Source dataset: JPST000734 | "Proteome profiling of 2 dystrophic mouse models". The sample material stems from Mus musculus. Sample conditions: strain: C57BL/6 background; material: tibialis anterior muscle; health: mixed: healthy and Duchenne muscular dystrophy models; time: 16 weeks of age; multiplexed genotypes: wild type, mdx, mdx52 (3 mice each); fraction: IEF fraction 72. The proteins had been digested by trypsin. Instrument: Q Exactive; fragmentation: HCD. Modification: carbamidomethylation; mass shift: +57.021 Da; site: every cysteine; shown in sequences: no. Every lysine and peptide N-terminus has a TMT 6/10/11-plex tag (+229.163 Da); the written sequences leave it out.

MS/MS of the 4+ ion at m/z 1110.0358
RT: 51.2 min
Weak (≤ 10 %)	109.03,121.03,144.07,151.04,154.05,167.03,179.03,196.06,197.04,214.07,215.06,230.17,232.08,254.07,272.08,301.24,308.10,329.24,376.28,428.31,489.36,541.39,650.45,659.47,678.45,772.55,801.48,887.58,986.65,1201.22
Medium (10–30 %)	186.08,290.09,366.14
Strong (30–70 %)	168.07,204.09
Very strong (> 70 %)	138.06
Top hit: no reliable match